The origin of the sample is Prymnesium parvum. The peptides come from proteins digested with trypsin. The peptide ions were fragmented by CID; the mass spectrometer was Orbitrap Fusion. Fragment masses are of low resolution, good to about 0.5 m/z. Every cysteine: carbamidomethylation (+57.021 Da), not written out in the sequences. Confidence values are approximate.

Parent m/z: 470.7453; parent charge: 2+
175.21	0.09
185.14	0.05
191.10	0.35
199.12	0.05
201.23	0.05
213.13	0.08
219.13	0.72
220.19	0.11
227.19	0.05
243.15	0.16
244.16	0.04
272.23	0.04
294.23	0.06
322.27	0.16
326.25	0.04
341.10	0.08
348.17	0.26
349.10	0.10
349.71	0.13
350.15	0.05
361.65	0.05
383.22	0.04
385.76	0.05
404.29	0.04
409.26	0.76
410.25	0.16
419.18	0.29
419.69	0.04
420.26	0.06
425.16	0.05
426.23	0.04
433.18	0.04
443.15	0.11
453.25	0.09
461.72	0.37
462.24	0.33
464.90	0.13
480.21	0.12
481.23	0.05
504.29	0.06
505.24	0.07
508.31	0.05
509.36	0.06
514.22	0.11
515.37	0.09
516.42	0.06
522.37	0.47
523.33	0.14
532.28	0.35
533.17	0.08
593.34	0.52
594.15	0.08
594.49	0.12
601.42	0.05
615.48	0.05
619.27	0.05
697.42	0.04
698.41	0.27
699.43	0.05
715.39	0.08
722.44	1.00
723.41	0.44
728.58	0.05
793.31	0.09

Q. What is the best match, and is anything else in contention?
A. FAEALSFR
Assignment confidence: confident
Not ruled out: n/a

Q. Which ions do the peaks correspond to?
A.
y_1: 175.21
a_2: 191.10
b_2-H2O: 201.23
b_2: 219.13
y_2: 322.27
b_3: 348.17
y_3: 409.26
y_3 13C: 410.25
b_4: 419.18
p-H2O^2: 461.72
y_4-NH3: 505.24
b_5-H2O: 514.22
y_4: 522.37
y_4 13C: 523.33
b_5: 532.28
b_5 13C: 533.17
y_5: 593.34
y_5 13C: 594.15
b_6: 619.27
y_6: 722.44
y_6 13C: 723.41
y_7: 793.31

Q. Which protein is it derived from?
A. Uncharacterized protein (AB1Y20_004434, A0AB34IZA1), residues 231 to 238.

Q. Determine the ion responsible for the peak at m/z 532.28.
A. The peak at m/z 532.28 is b_5: the first 5 residues (FAEAL), charge 1+.